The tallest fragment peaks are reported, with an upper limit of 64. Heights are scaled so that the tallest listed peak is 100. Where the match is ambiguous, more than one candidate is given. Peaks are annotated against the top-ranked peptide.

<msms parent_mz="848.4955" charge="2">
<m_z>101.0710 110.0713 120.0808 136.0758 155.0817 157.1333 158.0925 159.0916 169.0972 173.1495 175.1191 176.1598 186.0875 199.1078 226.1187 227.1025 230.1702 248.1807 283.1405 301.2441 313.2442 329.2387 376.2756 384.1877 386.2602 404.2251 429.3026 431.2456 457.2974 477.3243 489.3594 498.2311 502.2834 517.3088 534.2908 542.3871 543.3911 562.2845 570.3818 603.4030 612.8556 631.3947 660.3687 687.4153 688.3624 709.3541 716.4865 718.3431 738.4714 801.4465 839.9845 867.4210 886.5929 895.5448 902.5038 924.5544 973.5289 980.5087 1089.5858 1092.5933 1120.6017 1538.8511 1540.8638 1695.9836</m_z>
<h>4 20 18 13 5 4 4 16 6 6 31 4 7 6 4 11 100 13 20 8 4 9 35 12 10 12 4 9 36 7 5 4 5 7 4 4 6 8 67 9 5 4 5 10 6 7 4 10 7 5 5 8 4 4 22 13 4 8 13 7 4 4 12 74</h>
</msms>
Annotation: 120.0808 -> imm(F) | 230.1702 -> intact tag | 376.2756 -> y1 | 431.2456 -> b2 | 489.3594 -> y2 | 534.2908 -> a3 | 562.2845 -> b3 | 603.4030 -> y3 | 709.3541 -> b4 | 716.4865 -> y4 | 839.9845 -> precursor-NH3^2+ | 867.4210 -> b6 | 886.5929 -> y6 | 980.5087 -> b7 | 1695.9836 -> precursor
Putative IDs:
#1 [TMT6plex]-SNMFTGLINLK[TMT6plex] (high)
Formula: C71[13C]8H132N16[15N]2O20S; Monoisotopic mass: 1694.9795 Da; Precursor error: -1.8 ppm; Intensity explained: 37%; Cleavages seen: 9 of 10; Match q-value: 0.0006; From protein: Toll-like receptor 3 (TLR3, O15455); Location: 372-382; Precursor neutral mass: 1694.976 Da

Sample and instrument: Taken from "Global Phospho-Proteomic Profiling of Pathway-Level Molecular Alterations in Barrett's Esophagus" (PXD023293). organism=Homo sapiens. Sample details: material: esophageal biopsy; multiplexed: Barrett's esophagus, paired adjacent normal and non-Barrett's control biopsies. Peptides were generated by digestion with trypsin. Spectrometer: Q Exactive HF-X. Processing: isotope clusters collapsed and converted to charge 1; other peaks left as measured.